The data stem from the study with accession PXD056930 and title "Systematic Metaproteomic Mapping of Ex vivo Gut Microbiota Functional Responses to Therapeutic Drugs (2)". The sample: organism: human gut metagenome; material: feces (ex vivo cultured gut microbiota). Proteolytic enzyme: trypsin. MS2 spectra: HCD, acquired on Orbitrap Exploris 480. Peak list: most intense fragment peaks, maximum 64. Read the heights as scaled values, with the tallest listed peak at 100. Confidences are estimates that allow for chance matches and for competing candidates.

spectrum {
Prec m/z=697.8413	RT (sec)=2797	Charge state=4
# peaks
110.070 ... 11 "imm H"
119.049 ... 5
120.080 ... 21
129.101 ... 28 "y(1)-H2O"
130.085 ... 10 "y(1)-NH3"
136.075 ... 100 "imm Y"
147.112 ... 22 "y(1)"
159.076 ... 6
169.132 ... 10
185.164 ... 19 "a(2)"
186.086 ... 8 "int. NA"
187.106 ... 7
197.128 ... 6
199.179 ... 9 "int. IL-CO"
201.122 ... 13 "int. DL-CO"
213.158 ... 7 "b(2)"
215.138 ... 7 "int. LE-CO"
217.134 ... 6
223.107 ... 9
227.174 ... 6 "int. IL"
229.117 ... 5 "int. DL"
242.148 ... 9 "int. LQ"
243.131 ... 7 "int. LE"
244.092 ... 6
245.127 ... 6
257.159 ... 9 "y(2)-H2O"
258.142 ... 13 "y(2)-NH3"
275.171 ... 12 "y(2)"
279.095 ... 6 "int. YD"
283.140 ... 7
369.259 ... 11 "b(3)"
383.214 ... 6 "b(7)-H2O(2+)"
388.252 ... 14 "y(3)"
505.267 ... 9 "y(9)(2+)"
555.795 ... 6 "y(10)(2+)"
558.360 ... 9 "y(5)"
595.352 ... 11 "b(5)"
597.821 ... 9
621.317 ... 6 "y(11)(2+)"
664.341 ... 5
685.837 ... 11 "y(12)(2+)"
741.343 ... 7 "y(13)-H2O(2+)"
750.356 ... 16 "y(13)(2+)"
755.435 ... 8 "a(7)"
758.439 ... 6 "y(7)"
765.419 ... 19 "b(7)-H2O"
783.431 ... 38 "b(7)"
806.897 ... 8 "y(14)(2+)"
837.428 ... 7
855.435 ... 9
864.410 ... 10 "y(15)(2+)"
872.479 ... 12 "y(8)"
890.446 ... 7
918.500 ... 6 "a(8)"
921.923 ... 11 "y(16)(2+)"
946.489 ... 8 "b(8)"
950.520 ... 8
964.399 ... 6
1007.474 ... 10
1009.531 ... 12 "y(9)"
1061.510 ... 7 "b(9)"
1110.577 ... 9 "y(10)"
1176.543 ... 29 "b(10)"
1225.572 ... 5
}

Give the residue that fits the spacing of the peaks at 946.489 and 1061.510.
The separation is 115.021, consistent with aspartate (D) at residue mass 115.027.

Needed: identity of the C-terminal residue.
Lysine, written K.

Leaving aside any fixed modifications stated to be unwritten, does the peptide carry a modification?
Modifications to report: none.

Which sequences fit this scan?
{"IVRPETSYDDLEEMTHNAEGILQK": "99%"}

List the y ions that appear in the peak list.
y1, y2, y3, y5, y7, y8, y9, y10, y11, y12, y13, y14, y15 and y16.

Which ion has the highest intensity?
m/z 136.075 is due to imm Y, that is, the immonium ion of tyrosine.

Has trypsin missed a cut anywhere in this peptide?
It has none.